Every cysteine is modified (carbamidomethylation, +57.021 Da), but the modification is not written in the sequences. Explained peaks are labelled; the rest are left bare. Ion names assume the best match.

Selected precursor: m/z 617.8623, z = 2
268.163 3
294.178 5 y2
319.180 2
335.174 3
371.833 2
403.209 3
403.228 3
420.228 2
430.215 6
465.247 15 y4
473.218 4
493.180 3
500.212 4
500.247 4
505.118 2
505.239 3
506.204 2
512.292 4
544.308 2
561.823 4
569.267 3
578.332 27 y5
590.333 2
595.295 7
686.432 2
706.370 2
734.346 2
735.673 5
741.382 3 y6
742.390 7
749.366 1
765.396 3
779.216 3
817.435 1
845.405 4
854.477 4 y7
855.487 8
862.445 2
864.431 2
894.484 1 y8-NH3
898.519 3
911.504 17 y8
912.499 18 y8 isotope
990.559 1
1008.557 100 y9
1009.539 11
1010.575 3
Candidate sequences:
#1 ILPGLYIGNFK: 99%
Chemical formula: C61H95N13O14 | Theoretical neutral mass: 1233.7121 Da | Explained intensity: 59% | Bond coverage: 7 of 10 | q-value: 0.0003 | From protein: Dual specificity protein phosphatase 22 (DUSP22, Q9NRW4) | Position in protein: 8-18 | Organism: Homo sapiens | Precursor neutral mass: 1233.710 Da

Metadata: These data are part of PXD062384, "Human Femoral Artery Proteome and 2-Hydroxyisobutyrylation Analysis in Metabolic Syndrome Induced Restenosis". The sample comes from Homo sapiens. Enzyme: trypsin. Instrument of acquisition: timsTOF Pro. Fragments with a clear isotope pattern were recalculated as singly charged ions.